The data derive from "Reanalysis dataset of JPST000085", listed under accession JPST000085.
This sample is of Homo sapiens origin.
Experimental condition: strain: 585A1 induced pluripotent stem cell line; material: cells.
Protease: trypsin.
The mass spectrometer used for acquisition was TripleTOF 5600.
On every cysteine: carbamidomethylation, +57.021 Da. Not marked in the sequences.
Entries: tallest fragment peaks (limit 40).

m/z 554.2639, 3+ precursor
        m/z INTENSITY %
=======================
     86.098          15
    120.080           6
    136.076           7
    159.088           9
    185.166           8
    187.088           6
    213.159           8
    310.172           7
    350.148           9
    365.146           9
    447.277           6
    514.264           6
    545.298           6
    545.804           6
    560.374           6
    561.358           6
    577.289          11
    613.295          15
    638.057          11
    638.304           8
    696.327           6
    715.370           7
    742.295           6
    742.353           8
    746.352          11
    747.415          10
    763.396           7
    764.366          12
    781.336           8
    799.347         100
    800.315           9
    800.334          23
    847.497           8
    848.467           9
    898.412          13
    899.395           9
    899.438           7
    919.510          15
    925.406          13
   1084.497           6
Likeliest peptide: VLNSYWVGEDSTYK
Certainty: 0.90
Calculated mass: 1659.7781 Da
Matched intensity: 51%
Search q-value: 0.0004
Protein match: Large ribosomal subunit protein eL15 (RPL15, P61313)
Species: Homo sapiens
Residues whose order the peaks leave open: V1-L2, N3-Y5, G8-E9, D10-T12, Y13-K14
Peak labels: 310.172 [y2] | 613.295 [y5] | 799.347 [y7] | 898.412 [y8] | 1084.497 [y9] | 213.159 [b2] | 577.289 [b5] | 781.336 [y7-H2O] | 746.352 [b6-NH3] | 185.166 [a2] | 350.148 [int(YW)] | 365.146 [int(NSY)] | 86.098 [immonium L/I] | 136.076 [immonium Y]